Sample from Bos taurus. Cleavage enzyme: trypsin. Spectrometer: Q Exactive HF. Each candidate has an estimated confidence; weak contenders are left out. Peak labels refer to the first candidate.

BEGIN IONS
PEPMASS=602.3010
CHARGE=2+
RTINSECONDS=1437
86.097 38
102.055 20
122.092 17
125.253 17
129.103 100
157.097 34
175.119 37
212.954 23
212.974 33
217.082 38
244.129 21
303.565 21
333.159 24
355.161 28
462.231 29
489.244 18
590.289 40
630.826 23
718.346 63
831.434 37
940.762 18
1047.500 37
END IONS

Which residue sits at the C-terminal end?
Arginine, i.e. R.

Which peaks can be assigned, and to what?
175.12 y1 +R
462.23 y4 +TAD
590.29 y5 +Q
718.35 y6 +Q
831.43 y7 +I
1047.50 y9 +SE
157.10 b2 +GV
244.13 b3 +S
355.16 b4-H2O
129.10 a2
217.08 int. SE
86.10 L/I immonium
102.06 E immonium

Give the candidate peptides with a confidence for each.
GVSEIQQTADR
Assignment confidence: confident
Other possibilities: none

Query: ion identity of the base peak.
m/z 129.103 corresponds to a2, i.e. the first 2 residues (GV), charge 1+, minus CO.

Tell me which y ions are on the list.
y1, y4, y5, y6, y7 and y9.

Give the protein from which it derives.
Heat shock protein beta-1 (HSPB1, Q3T149), residues 80 to 90.